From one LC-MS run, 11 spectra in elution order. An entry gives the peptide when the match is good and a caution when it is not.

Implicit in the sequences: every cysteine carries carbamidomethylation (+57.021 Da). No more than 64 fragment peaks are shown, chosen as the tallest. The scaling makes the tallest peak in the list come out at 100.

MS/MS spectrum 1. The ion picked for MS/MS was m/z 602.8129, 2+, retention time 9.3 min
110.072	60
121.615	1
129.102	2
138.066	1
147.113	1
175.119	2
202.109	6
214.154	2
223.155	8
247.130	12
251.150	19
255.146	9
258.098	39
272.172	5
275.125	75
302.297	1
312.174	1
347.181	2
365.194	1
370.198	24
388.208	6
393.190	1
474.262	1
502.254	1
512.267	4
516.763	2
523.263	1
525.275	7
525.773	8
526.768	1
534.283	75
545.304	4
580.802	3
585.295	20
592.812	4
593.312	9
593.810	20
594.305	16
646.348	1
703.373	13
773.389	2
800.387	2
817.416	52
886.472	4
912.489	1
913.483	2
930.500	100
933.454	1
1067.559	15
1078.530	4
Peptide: HHLNGTATTPR
Conf.: high
Modified residues: none
Formula: C50H81N19O16
Calculated monoisotopic mass: 1203.6109 Da
Precursor error: +0.3 ppm
Bonds covered: 9 of 10
Peak identities: y1 175.119, y2 272.172, y4 474.262, y5 545.304, y6 646.348, y7 703.373, y8 817.416, y9 930.500, y10 1067.559, y10++ 534.283, b2 275.125, b3 388.208, b4 502.254, b9 933.454, y2-NH3 255.146, y8-NH3 800.387, y9-H2O 912.489, y10-H2O++ 525.275, y10-NH3++ 525.773, b3-H2O 370.198, a2 247.130, parent-H2O++ 593.810, parent-NH3++ 594.305, int HL-CO 223.155, int HL 251.150, int HLN 365.194, imm. H 110.072

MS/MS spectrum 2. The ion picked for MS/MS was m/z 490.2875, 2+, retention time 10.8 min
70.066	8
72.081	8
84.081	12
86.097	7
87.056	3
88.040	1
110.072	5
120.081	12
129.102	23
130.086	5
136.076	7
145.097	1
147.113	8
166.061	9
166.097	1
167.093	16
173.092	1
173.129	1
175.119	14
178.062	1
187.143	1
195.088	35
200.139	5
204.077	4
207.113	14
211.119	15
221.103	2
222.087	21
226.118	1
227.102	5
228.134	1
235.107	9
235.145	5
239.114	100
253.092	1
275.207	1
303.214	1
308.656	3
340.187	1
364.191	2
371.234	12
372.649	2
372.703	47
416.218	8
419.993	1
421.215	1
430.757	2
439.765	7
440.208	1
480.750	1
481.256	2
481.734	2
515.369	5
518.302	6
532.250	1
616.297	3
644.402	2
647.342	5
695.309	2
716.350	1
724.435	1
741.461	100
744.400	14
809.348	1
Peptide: THPELVKR
Conf.: high
Modified residues: none
Formula: C43H74N14O12
Calculated monoisotopic mass: 978.5611 Da
Precursor error: -0.6 ppm
Bonds covered: 6 of 7
Peak identities: y1 175.119, y2 303.214, y4 515.369, y5 644.402, y6 741.461, y6++ 371.234, y7++ 439.765, b2 239.114, y6-NH3 724.435, y7-H2O++ 430.757, b2-H2O 221.103, a2 211.119, int PE 227.102, int PEL 340.187, imm. P 70.066, imm. V 72.081, imm. K-NH3 84.081, imm. L/I 86.097, imm. H 110.072

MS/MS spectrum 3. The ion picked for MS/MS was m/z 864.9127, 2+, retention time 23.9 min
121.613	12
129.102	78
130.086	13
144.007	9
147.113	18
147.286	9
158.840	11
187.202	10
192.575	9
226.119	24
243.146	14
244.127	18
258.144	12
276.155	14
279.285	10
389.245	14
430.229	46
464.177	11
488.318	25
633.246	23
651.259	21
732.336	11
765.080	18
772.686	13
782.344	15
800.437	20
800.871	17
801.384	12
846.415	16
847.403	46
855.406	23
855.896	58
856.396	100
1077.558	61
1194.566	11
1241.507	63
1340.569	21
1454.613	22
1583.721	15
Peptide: REYFGETNEDVNKK
Conf.: fairly high
Modified residues: none
Formula: C74H113N21O27
Calculated monoisotopic mass: 1727.8115 Da
Precursor error: -0.4 ppm
Bonds covered: 5 of 13
Peak identities: y1 147.113, y3 389.245, y4 488.318, b6 782.344, b10 1241.507, b11 1340.569, b12 1454.613, y1-H2O 129.102, y1-NH3 130.086, parent-NH3++ 856.396

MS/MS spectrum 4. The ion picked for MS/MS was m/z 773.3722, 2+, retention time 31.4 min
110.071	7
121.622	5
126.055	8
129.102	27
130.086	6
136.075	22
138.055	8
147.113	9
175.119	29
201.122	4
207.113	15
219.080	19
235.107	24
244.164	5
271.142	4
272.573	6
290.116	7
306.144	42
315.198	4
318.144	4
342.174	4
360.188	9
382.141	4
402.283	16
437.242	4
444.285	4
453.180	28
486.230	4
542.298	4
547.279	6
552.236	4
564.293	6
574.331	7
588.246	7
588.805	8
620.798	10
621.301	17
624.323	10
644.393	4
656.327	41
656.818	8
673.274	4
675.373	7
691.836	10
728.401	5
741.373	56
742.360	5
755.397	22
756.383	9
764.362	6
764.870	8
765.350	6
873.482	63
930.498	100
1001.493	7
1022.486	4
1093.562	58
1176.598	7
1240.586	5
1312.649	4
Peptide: YAAM[+15.9949]YGPTTGDKVR
Conf.: high
Modified residues: oxidation on M4
Formula: C67H104N18O22S
Calculated monoisotopic mass: 1544.7293 Da
Precursor error: +0.3 ppm
Bonds covered: 10 of 13
Peak identities: y1 175.119, y3 402.283, y5 574.331, y6 675.373, y8 873.482, y8++ 437.242, y9 930.498, y10 1093.562, y10++ 547.279, y11 1240.586, y11++ 620.798, y12++ 656.327, y13++ 691.836, b2 235.107, b3 306.144, b4 453.180, b6 673.274, y11-CH4SO 1176.598, y11-CH4SO++ 588.805, y12-CH4SO++ 624.323, a2 207.113, parent-CH4SO++ 741.373, parent-H2O++ 764.362, parent-NH3++ 764.870, int AM[+15.9949] 219.080, int AAM[+15.9949] 290.116, int YGP 318.144, int AM[+15.9949]Y 382.141, imm. Y 136.075

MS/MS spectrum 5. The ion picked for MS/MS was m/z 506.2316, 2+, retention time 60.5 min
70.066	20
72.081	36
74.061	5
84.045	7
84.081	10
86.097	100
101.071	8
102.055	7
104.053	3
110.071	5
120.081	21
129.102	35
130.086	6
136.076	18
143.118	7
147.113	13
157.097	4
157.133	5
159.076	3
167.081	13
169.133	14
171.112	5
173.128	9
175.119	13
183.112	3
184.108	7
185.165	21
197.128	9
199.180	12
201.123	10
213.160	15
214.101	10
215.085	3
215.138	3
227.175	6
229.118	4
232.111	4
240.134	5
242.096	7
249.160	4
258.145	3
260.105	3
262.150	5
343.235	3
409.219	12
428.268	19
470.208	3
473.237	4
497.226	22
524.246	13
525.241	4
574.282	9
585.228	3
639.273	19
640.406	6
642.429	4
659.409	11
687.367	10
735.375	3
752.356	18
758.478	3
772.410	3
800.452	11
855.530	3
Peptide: QMLDDFSR
Conf.: high
Modified residues: none
Formula: C42H66N12O15S
Calculated monoisotopic mass: 1010.4491 Da
Precursor error: -0.5 ppm
Bonds covered: 6 of 7
Peak identities: y1 175.119, y2 262.150, y3 409.219, y4 524.246, y5 639.273, y6 752.356, b2 260.105, b2-H2O 242.096, b4-H2O 470.208, b5-H2O 585.228, a1 101.071, a2 232.111, parent-H2O++ 497.226, imm. Q-NH3 84.045, imm. L/I 86.097, imm. M 104.053, imm. F 120.081

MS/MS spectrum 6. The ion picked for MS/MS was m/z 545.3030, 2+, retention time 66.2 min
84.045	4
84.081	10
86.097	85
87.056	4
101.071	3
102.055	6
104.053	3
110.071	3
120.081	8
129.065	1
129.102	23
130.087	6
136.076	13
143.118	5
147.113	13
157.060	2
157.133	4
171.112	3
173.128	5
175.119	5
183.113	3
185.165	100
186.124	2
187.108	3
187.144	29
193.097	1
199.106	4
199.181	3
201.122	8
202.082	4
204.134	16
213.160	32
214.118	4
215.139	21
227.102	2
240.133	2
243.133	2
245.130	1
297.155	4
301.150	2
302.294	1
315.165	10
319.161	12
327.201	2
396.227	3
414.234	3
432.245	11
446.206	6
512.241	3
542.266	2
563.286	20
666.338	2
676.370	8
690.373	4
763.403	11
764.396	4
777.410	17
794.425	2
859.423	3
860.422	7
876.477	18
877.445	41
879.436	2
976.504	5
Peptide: LVNSIMLDGK
Conf.: high
Modified residues: none
Formula: C47H84N12O15S
Calculated monoisotopic mass: 1088.5900 Da
Precursor error: +1.3 ppm
Bonds covered: 9 of 9
Peak identities: y1 147.113, y2 204.134, y3 319.161, y4 432.245, y5 563.286, y6 676.370, y7 763.403, y8 877.445, y9 976.504, b2 213.160, b3 327.201, b4 414.234, y1-H2O 129.102, y1-NH3 130.087, y2-H2O 186.124, y2-NH3 187.108, y3-H2O 301.150, y8-NH3 860.422, b4-H2O 396.227, a2 185.165, int SI-CO 173.128, int SI-H2O 183.113, int SI 201.122, int NS 202.082, int VN 214.118, int IM 245.130, int NSI-H2O 297.155, int NSI 315.165, int NSIM 446.206, imm. K-NH3 84.081, imm. L/I 86.097, imm. N 87.056, imm. M 104.053

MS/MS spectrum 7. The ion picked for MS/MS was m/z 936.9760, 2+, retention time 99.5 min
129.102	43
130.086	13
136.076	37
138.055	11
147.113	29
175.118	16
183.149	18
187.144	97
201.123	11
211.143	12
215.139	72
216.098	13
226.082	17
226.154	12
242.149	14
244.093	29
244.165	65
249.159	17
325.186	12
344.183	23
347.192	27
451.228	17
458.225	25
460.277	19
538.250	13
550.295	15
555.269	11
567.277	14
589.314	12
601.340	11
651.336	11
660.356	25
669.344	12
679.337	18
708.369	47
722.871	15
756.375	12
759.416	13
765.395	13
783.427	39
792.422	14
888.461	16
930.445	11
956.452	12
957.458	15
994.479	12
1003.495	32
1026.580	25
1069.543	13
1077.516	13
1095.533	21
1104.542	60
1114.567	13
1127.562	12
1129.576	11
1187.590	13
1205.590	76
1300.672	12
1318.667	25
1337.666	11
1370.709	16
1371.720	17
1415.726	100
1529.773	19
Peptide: TLENPLTTDEVAEIAEK
Conf.: high
Modified residues: none
Formula: C80H133N19O32
Calculated monoisotopic mass: 1871.9364 Da
Precursor error: +0.6 ppm
Bonds covered: 13 of 16
Peak identities: y1 147.113, y3 347.192, y4 460.277, y5 589.314, y6 660.356, y8 888.461, y9 1003.495, y10 1104.542, y11 1205.590, y12 1318.667, y13 1415.726, y13++ 708.369, y14 1529.773, y14++ 765.395, b2 215.139, b3 344.183, b4 458.225, y1-H2O 129.102, y1-NH3 130.086, y11-H2O 1187.590, y12-H2O 1300.672, y14-H2O++ 756.375, b5-NH3 538.250, b6-NH3 651.336, a2 187.144, int PL-CO 183.149, int PL 211.143, int EN-CO 216.098, int EN-H2O 226.082, int EN 244.093, int NPL 325.186

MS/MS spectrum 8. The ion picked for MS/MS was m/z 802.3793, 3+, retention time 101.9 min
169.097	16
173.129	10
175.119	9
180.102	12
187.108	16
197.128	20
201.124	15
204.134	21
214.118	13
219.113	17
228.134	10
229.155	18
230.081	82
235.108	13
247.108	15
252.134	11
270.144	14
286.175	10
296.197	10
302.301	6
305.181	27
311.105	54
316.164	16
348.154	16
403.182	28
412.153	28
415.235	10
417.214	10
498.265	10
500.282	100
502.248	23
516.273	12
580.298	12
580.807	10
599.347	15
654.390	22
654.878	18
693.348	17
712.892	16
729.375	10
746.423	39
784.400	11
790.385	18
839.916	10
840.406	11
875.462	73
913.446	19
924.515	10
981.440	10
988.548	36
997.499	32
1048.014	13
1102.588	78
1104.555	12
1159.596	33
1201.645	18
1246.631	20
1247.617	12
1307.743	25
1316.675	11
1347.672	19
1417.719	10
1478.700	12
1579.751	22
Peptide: YM[+15.9949]TPAFVTMTSPCHFTLVTGK
Conf.: high
Modified residues: oxidation on M2
Formula: C108H165N25O31S3
Calculated monoisotopic mass: 2404.1265 Da
Precursor error: -4.4 ppm
Bonds covered: 11 of 20
Peak identities: y2 204.134, y3 305.181, y10 1159.596, y10++ 580.298, y11 1246.631, y12 1347.672, y13 1478.700, y14 1579.751, y14++ 790.385, y15++ 839.916, y16++ 913.446, y18++ 997.499, y19++ 1048.014, b2 311.105, b3 412.153, y2-NH3 187.108, b2-CH4SO 247.108, b3-CH4SO 348.154, int TPA-H2O 252.134, int TPA 270.144, int PAF 316.164, int PAFV 415.235, int TPAF 417.214

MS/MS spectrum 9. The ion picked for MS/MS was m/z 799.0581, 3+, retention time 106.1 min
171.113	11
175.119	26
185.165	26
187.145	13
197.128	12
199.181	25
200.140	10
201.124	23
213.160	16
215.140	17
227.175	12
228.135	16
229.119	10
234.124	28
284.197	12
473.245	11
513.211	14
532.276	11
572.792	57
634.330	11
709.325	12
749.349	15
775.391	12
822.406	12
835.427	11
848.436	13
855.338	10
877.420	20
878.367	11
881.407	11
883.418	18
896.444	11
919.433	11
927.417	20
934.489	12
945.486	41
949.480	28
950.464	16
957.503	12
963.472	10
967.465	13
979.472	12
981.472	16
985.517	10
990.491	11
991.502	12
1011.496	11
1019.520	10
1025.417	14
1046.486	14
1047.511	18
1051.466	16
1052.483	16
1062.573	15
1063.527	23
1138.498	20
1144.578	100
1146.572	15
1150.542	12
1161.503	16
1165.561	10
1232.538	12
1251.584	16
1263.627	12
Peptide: KNEM[+15.9949]MNNFLLPGLQDLCVSR
Conf.: low
Competing matches: KNEMM[+15.9949]NNFLLPGLQDLCVSR (low)
Peak identities (first sequence): y1 175.119, y5 634.330, y6 749.349, y7 877.420, y8 990.491, y9 1047.511, y10 1144.578, y10++ 572.792, b8 1025.417, b8++ 513.211, b9 1138.498, b10 1251.584, b15++ 881.407, y8 isotope 991.502

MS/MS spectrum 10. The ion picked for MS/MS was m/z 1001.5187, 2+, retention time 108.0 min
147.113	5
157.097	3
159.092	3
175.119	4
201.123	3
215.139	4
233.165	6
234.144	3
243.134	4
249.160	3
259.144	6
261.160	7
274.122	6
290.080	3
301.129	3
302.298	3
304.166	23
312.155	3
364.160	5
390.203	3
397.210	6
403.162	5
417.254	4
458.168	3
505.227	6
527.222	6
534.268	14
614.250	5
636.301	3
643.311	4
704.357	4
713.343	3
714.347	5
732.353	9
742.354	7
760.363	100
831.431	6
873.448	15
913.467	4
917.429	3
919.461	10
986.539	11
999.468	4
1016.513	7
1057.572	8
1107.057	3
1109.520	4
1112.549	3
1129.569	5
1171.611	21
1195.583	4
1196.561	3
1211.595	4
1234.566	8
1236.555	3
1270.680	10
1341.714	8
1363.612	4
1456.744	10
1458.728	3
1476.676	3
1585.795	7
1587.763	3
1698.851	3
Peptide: GVFLEDAVNALIPEHYSK
Conf.: high
Modified residues: none
Formula: C92H140N22O28
Calculated monoisotopic mass: 2001.0207 Da
Precursor error: +1.1 ppm
Bonds covered: 15 of 17
Peak identities: y1 147.113, y2 234.144, y3 397.210, y4 534.268, y6 760.363, y7 873.448, y8 986.539, y9 1057.572, y10 1171.611, y11 1270.680, y12 1341.714, y13 1456.744, y14 1585.795, y15 1698.851, b2 157.097, b3 304.166, b4 417.254, b7 732.353, b8 831.431, b10 1016.513, y6-H2O 742.354, b6-H2O 643.311, b7-H2O 714.347, b10-NH3 999.468, b11-NH3 1112.549, b17-H2O++ 919.461, a7 704.357, int LE-CO 215.139, int FL-CO 233.165, int LE 243.134, int FL 261.160, int HY 301.129, int PEH 364.160, int FLE 390.203, int FLED 505.227, int PEHY 527.222

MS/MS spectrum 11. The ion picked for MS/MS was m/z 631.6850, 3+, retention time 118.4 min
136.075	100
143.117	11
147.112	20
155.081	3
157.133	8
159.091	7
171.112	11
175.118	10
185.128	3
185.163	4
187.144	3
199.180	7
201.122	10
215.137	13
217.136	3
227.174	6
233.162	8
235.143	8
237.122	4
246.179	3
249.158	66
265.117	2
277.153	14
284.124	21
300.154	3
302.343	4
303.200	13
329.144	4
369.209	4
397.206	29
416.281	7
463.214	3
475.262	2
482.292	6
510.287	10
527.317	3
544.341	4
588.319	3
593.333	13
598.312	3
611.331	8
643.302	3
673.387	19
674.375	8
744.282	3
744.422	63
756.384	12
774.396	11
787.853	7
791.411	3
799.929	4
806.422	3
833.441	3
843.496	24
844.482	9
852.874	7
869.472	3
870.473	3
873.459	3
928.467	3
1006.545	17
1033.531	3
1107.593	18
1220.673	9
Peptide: YLPGELLTYVAEQIGVK
Conf.: high
Modified residues: none
Formula: C89H141N19O26
Calculated monoisotopic mass: 1892.0295 Da
Precursor error: +1.9 ppm
Bonds covered: 12 of 16
Peak identities: y1 147.112, y2 246.179, y3 303.200, y4 416.281, y5 544.341, y6 673.387, y7 744.422, y8 843.496, y9 1006.545, y10 1107.593, y11 1220.673, b2 277.153, y5-NH3 527.317, y15-H2O++ 799.929, b8-H2O 869.472, a2 249.158, int VA-CO 143.117, int PG 155.081, int VA 171.112, int LT-CO 187.144, int LL-CO 199.180, int LT 215.137, int LL 227.174, int TY-CO 237.122, int TY 265.117, int PGE 284.124, int GEL 300.154, int AEQ 329.144, int LPGE 397.206, int YVAE 463.214, int PGELL 510.287, int PGELLT 611.331, imm. Y 136.075

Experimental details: Proteolysis was carried out with trypsin.